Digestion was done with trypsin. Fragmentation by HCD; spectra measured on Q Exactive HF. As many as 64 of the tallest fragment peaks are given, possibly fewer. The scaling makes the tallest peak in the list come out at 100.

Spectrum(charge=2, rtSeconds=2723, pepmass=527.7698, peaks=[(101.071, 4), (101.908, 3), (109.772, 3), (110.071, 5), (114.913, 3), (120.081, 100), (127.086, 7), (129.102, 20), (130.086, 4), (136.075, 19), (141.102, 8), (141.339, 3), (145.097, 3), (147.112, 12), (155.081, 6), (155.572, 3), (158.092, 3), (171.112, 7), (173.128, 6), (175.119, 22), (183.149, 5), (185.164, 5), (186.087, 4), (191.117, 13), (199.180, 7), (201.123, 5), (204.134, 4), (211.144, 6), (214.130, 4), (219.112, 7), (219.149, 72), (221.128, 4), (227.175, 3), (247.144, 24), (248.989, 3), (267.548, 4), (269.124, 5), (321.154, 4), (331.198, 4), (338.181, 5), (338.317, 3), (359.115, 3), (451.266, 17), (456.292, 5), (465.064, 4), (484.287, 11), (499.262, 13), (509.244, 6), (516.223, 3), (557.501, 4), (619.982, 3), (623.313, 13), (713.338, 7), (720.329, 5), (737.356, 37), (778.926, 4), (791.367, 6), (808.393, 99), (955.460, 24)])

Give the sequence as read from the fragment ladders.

The precursor at m/z 527.7698 with charge 2+ has a neutral mass of 1053.525 Da.

Reading the y ions from the C-terminus, with water plus a proton (19.018) as the start:
y1 175.119: +156.101 = R
y2 338.181: +163.062 = Y
y3 451.266: +113.085 = L/I
y5 623.313: +172.047 = possibly D + G (order not shown)
y6 737.356: +114.043 = N
y7 808.393: +71.037 = A
y8 955.460: +147.067 = F
End of the y ladder to MH+: 99.07 = V

Reading, N- to C-terminus: VFAN[172.047 Da]LYR (unresolved stretches are given as masses). Each L may be isoleucine.

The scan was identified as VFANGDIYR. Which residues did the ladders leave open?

- GD: calculated 172.048, observed 172.047
The peptide's calculated mass is 1053.524 Da.

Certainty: very strong, 99%
Ion assignments:
* 120.081 = imm F
* 808.393 = y7
* 219.149 = a2
* 737.356 = y6
* 955.460 = y8
* 247.144 = b2
* 175.119 = y1
* 136.075 = imm Y
* 451.266 = y3
* 191.117 = internal-FA-CO
* 623.313 = y5
* 219.112 = internal-FA
* 791.367 = y7-NH3
* 338.181 = y2
* 720.329 = y6-NH3
* 186.087 = internal-AN
* 321.154 = y2-NH3
* 158.092 = y1-NH3